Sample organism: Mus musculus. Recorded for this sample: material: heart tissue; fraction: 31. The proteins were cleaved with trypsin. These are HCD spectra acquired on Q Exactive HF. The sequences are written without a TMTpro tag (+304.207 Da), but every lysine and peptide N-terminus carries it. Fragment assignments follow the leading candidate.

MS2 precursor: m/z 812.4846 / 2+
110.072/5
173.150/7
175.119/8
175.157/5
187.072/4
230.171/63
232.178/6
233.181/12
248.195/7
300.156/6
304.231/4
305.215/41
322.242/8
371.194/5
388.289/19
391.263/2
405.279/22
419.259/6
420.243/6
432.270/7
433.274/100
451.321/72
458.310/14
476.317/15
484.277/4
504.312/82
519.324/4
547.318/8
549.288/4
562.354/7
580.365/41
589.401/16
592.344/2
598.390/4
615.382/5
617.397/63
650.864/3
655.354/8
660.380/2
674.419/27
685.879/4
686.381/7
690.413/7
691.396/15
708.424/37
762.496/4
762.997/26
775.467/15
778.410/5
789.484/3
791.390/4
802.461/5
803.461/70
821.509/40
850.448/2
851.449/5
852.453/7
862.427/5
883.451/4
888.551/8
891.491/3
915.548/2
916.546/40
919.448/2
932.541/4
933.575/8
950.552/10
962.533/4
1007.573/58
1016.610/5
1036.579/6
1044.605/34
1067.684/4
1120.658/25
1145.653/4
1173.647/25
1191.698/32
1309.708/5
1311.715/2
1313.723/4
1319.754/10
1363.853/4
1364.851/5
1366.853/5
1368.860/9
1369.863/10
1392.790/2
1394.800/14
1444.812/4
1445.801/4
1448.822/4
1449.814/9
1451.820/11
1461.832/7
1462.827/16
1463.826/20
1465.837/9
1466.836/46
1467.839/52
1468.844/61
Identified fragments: 451.321 y1 +K; 580.365 y2 +E; 708.424 y3 +Q; 821.509 y4 +L; 950.552 y5 +E; 1007.573 y6 +G; 1120.658 y7 +L; 1191.698 y8 +A; 433.274 b1 +Q; 504.312 b2 +A; 617.397 b3 +L; 674.419 b4 +G; 803.461 b5 +E; 916.546 b6 +L; 1044.605 b7 +Q; 1173.647 b8 +E; 562.354 y2-18; 690.413 y3-18; 691.396 y3-17; 932.541 y5-18; 405.279 a1; 476.317 a2; 589.401 a3; 775.467 a5; 888.551 a6; 1016.610 a7; 1145.653 a8; 187.072 int(GE); 300.156 int(LGE); 371.194 int(ELQ); 305.215 whole tag
Top candidate: QALGELQEK
P(correct): 99%
Chemical formula: C59[13C]14H124N14[15N]4O22; Calculated monoisotopic mass: 1622.9489 Da; Error: +3.6 ppm; Share of listed intensity explained: 59%; Bond coverage: 8 of 8; Protein: FAD synthase (Flad1, Q8R123); Protein positions: 374-382; Measured neutral mass: 1622.955 Da